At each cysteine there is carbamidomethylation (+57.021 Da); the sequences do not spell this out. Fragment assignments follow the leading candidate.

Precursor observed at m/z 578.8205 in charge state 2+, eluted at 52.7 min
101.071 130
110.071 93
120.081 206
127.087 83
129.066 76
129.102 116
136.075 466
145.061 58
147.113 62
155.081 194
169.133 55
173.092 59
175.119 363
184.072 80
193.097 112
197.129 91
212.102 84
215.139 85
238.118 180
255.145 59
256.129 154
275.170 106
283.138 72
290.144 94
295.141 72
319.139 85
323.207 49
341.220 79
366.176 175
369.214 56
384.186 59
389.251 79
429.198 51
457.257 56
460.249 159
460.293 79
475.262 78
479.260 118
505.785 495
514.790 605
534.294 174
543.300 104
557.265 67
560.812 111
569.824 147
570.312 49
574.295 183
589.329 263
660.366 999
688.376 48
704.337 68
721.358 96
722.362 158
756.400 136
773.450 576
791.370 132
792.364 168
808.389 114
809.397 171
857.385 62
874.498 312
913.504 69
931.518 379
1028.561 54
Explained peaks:
101.071,a2
127.087,GP-CO internal
129.066,b2
155.081,GP internal
173.092,AT internal
175.119,y1
197.129,TI-H2O internal
212.102,GPG internal
215.139,TI internal
238.118,PGT-H2O internal
255.145,a4
256.129,PGT internal
283.138,b4
366.176,b5-H2O
369.214,PGTI internal
384.186,b5
389.251,y3
457.257,y9-H2O^2
479.260,b6-H2O
505.785,y10-H2O^2
514.790,y10^2
534.294,y11-H2O^2
543.300,y11^2
589.329,y5
660.366,y6
773.450,y7
874.498,y8
913.504,y9-H2O
931.518,y9
What it could be: {"AGPGTIAEATIR": "firm"}
Elemental formula: C49H85N15O17
Calculated monoisotopic mass: 1155.6248 Da
Mass error: +1.4 ppm
Bonds covered: 9 of 11
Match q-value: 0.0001
Organism: Marchantia polymorpha
Precursor neutral mass: 1155.626 Da
Residues whose order the peaks leave open: E8-A9, T10-I11

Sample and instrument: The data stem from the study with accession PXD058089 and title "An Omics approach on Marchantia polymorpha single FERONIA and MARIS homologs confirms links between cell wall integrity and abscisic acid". Organism: Marchantia polymorpha. Recorded for this sample: run type: fraction series; material: thallus with rhizoids; pooled conditions: Tak-1, Tak-2, Mpfer-1, Mpmri-1; extract: strong cation exchange fractionation; fraction: SCX fraction 7. The enzyme used for digestion was trypsin. The peptide ions were fragmented by HCD; the mass spectrometer was Q Exactive Plus.